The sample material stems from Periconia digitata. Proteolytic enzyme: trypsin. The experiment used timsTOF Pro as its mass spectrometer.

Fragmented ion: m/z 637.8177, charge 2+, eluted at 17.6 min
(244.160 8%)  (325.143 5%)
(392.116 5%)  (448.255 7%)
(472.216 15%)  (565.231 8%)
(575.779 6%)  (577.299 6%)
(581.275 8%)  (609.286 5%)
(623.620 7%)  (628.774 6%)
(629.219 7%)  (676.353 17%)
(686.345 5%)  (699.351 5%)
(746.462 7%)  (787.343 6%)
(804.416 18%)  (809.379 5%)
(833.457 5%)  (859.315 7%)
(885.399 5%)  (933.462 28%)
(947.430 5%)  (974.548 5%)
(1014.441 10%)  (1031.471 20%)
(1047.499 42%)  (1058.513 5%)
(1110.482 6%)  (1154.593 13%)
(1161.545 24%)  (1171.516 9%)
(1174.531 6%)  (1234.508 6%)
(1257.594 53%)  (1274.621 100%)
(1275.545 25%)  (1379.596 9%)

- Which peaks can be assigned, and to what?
  244.160: y2+, 448.255: y4+, 577.299: y5+, 676.353: y6+, 804.416: y7+, 933.462: y8+, 1047.499: y9+, 1161.545: y10+, 581.275: y10++, 1031.471: b9+, 325.143: b3-NH3+, 809.379: b7-H2O+, 1014.441: b9-NH3+, 1274.621: precursor+

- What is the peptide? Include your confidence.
  INNEQVEGFPK - 99%

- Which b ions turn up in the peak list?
  b9.

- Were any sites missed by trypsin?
  Zero missed sites.